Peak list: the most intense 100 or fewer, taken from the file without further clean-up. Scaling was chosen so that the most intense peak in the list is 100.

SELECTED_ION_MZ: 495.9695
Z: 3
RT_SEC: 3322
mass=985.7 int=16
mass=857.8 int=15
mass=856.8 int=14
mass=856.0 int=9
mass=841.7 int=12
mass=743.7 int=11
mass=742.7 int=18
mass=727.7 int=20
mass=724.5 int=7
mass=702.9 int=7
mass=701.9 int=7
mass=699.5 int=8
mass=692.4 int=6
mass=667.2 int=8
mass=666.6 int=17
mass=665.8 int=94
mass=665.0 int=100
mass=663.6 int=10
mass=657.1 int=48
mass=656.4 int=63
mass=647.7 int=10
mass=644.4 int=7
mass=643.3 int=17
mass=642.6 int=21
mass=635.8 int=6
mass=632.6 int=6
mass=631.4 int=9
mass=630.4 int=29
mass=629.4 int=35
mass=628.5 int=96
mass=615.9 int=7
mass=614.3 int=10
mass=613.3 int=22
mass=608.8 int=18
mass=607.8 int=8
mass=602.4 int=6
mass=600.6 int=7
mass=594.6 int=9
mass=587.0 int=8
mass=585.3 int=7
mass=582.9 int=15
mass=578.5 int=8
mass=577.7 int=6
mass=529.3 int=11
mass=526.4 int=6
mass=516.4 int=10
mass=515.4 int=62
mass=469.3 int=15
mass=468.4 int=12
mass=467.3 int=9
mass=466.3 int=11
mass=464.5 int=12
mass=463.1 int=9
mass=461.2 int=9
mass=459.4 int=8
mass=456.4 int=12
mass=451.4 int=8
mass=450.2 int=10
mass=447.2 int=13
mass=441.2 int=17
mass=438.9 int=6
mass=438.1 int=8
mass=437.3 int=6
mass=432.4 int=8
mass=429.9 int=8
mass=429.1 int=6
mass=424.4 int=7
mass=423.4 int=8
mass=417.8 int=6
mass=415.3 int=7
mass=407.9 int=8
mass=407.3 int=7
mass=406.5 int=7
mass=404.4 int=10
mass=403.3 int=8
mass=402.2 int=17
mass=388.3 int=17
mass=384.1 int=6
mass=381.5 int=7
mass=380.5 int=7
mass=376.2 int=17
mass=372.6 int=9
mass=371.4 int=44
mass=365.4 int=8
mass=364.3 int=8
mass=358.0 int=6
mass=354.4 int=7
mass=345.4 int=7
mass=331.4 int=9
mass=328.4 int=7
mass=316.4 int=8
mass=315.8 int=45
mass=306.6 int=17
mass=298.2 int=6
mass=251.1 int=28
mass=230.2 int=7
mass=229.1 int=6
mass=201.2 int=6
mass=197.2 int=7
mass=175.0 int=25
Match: (tmt)-TALLVEELGRR
Chance of being right: 99%
Mods: a TMT 6/10/11-plex tag on the N-terminus
Molecular formula: C62[13C]4H117N18[15N]O19
Error: -0.7 ppm
Share of listed intensity explained: 27%
Bond coverage: 8 of 10
Source protein: Uncharacterized protein (PCAL00307_LOCUS12370, A0A7S4E8W5)
Protein positions: 48-58
Protein's organism: Pelagomonas calceolata
Observed mass: 1484.887 Da
Order not shown by the fragments: T1-A2, G9-R10
Peak labels: 175.0 y1, 251.1 y4^2, 315.8 y5^2, 364.3 b5^2, 388.3 y3, 402.2 b2, 429.9 y7^2, 515.4 b3, 516.4 b3 13C, 628.5 b4, 629.4 b4 13C, 656.4 b10^2

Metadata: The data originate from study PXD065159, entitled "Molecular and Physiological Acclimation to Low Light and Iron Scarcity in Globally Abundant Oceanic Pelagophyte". Taxonomy: Pelagomonas calceolata. The sample: strain: CCMP1756; material: cells; medium: Aquil synthetic seawater; mixed conditions: iron replete, deplete and resupply at high and low light, day and night, plus pooled reference; fraction: 4. The enzyme used for digestion was trypsin. Mass spectrometer: LTQ Orbitrap Velos. Fragmentation method: CID. Fragment masses are of low resolution, good to about 0.5 m/z.